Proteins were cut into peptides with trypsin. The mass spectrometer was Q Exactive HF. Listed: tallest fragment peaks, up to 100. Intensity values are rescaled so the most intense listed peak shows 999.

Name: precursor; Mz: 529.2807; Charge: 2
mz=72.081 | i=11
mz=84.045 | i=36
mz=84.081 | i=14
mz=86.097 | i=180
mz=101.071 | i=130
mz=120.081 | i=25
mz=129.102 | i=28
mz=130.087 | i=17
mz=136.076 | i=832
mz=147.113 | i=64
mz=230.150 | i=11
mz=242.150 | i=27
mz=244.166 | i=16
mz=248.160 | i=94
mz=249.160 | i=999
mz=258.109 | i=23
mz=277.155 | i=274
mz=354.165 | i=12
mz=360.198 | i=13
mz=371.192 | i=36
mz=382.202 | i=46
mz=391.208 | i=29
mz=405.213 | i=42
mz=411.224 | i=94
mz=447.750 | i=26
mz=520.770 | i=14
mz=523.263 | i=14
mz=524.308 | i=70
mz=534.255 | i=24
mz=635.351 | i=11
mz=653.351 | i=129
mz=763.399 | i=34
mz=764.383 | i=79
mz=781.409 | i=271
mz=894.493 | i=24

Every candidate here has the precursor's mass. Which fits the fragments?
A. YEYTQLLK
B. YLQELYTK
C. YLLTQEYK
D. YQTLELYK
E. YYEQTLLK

Option B.

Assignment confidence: 0.99
Annotation: 249.160: a2, 136.076: Imm-Y, 277.155: b2, 781.409: y6, 86.097: Imm-L/I, 101.071: Imm-Q, 653.351: y5, 248.160: y2, 411.224: y3, 764.383: y6-NH3, 524.308: y4, 147.113: y1, 382.202: y6-H2O++, 405.213: b3, 84.045: Imm-E-H2O, 371.192: LQE internal, 763.399: y6-H2O, 391.208: y6++, 129.102: y1-H2O, 242.150: LQ internal, 447.750: y7++, 534.255: b4, 894.493: y7, 258.109: QE internal, 130.087: y1-NH3, 520.770: prec-NH3++, 84.081: Imm-K-NH3, 230.150: y2-H2O